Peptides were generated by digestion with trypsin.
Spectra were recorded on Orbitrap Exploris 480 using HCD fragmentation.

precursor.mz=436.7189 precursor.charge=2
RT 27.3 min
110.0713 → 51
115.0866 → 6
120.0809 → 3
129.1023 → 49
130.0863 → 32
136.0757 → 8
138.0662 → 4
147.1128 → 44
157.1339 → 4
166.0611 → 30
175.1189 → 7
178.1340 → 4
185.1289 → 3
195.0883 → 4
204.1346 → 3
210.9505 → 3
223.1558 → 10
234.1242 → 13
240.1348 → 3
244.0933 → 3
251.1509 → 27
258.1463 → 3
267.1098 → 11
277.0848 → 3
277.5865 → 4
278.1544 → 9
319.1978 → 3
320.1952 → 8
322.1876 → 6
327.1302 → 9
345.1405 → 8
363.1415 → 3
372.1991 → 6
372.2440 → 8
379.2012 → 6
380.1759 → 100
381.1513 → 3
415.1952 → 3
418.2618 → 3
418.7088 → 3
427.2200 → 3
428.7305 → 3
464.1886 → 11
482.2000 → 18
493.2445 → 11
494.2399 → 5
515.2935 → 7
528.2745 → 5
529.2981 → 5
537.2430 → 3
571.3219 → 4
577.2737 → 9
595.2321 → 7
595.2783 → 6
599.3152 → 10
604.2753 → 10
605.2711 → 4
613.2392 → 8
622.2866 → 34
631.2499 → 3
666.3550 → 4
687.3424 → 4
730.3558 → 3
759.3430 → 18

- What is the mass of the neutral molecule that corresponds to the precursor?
  The neutral mass is 871.423 Da, from (m/z − 1.00728) × 2.

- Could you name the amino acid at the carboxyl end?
  The residue is lysine (K).

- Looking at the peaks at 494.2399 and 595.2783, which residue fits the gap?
  Peak-to-peak difference 101.0384; matches threonine (T), residue mass 101.0477.

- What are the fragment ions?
  147.1128 is y1 | 278.1544 is y2 | 379.2012 is y3 | 493.2445 is y4 | 622.2866 is y5 | 759.3430 is y6 | 380.1759 is y6++ | 251.1509 is b2 | 494.2399 is b4 | 595.2783 is b5 | 129.1023 is y1-H2O | 130.0863 is y1-NH3 | 604.2753 is y5-H2O | 577.2737 is b5-H2O | 223.1558 is a2 | 244.0933 is internal EN | 267.1098 is internal HE | 327.1302 is internal ENT-H2O | 345.1405 is internal ENT | 363.1415 is internal HEN-H2O | 381.1513 is internal HEN | 482.2000 is internal HENT | 110.0713 is immonium H

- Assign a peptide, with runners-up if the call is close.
  IHENTMK
Posterior probability: 99%